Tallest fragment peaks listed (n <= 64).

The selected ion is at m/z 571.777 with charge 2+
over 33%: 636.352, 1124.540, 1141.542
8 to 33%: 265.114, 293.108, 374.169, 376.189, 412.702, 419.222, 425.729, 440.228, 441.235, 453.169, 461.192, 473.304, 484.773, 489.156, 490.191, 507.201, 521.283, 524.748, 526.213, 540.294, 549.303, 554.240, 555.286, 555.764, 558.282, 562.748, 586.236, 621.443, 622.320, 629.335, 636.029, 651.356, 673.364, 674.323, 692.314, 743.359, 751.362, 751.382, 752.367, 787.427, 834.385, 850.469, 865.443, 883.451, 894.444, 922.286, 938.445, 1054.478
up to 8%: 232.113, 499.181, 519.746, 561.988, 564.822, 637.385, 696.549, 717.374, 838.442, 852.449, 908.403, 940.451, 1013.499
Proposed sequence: EYVDPVHAGR
Match confidence: near certain
PTMs: none
Formula: C50H75N15O16
Theoretical neutral mass: 1141.5516 Da
Intensity explained: 25%
Cleavages seen: 5 of 9
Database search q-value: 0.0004
Residues the ladder does not order: P5-V6, H7-R10
Fragment annotation: 636.352 -> y6; 376.189 -> y7++; 293.108 -> b2; 507.201 -> b4; 374.169 -> b3-H2O; 751.382 -> y7; 265.114 -> a2; 586.236 -> b5-H2O; 425.729 -> y8++; 440.228 -> y4; 1013.499 -> y9

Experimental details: Cleaved with trypsin.